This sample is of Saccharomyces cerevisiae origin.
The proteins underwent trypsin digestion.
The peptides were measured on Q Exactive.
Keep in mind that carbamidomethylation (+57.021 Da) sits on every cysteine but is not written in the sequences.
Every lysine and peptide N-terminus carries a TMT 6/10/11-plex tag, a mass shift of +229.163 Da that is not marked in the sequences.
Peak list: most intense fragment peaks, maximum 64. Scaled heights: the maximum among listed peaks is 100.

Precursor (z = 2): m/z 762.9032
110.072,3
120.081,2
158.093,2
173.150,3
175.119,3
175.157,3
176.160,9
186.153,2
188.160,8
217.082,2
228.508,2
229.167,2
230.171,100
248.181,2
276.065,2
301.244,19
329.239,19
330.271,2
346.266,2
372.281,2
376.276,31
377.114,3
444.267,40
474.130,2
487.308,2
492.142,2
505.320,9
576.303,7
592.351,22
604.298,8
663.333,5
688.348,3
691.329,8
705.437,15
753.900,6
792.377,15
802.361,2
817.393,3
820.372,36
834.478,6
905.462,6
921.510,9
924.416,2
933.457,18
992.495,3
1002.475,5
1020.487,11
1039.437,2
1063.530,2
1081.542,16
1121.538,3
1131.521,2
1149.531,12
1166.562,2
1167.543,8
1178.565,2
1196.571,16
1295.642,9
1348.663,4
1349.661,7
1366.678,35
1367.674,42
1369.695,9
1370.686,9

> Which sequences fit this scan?
VDCSELSEK (99%)

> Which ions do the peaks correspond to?
376.276 (y1); 505.320 (y2); 592.351 (y3); 705.437 (y4); 834.478 (y5); 921.510 (y6); 1081.542 (y7); 1196.571 (y8); 329.239 (b1); 444.267 (b2); 604.298 (b3); 691.329 (b4); 820.372 (b5); 933.457 (b6); 1020.487 (b7); 1149.531 (b8); 487.308 (y2-H2O); 1063.530 (y7-H2O); 1178.565 (y8-H2O); 802.361 (b5-H2O); 1002.475 (b7-H2O); 1131.521 (b8-H2O); 301.244 (a1); 576.303 (a3); 663.333 (a4); 792.377 (a5); 905.462 (a6); 992.495 (a7); 1121.538 (a8); 753.900 (precursor-H2O 2+); 217.082 (internal SE); 276.065 (internal DC); 377.114 (internal CSE); 492.142 (internal DCSE); 230.171 (cleaved tag)